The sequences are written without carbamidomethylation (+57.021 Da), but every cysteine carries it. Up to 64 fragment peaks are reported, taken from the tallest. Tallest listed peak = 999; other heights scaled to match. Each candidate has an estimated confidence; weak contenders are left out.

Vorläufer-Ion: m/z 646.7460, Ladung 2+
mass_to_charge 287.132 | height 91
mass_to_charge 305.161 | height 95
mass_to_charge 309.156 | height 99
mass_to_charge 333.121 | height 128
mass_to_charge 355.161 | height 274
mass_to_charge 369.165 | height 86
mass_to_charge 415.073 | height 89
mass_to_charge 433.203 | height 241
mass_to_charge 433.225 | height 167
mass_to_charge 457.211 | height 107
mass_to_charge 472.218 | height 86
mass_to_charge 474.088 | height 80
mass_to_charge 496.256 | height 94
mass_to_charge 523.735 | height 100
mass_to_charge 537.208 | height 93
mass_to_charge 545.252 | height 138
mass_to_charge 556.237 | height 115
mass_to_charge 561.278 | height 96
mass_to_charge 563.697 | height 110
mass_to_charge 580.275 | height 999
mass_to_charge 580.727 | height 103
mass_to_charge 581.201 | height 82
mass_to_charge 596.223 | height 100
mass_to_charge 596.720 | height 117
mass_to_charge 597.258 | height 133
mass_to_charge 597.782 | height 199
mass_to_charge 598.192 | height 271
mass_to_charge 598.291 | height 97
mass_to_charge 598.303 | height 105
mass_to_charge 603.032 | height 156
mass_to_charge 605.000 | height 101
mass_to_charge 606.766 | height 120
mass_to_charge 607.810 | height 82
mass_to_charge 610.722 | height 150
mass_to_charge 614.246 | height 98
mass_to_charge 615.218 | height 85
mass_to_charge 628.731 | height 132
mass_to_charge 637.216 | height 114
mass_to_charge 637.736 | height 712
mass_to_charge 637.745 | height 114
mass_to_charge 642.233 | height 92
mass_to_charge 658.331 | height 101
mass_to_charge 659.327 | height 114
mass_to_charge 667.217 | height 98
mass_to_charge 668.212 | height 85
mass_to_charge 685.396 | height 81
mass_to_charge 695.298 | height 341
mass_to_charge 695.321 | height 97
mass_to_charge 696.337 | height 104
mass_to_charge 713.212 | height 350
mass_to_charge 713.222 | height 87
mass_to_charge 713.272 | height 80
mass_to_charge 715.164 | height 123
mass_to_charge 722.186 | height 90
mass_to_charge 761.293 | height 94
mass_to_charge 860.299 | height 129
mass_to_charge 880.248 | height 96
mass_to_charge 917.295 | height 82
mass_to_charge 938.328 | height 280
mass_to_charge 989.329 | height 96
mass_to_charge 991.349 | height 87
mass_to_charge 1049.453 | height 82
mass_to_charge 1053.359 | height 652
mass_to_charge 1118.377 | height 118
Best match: (-17.03)-QKDY(+79.97)DFEER (confidence 0.99)
Modifications: cyclisation to pyroglutamate on the N-terminus and phosphorylation on Y4; Calculated mass: 1291.4758 Da; Bonds covered: 7 of 8; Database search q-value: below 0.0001; From protein: Zinc finger matrin-type protein 2 (ZMAT2, Q96NC0); Protein positions: 137-145; Species: Homo sapiens; Order not shown by the fragments: Q1-K2
Fragment matches: y3 = 433.203; y4 = 580.275; y5 = 695.298; y6 = 938.328; y7 = 1053.359; b3 = 355.161; b4 = 598.192; b5 = 713.222; b6 = 860.299; b7 = 989.329; b8 = 1118.377; y2-NH3 = 287.132; p-H2O++ = 637.736; internal DY(+79.97)D = 474.088

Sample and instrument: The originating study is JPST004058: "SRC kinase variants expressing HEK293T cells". Taxonomy: Homo sapiens. The sample: strain: HEK293T; material: cell lysate; extract: TiO2 phosphopeptide enrichment. Cleaved with trypsin.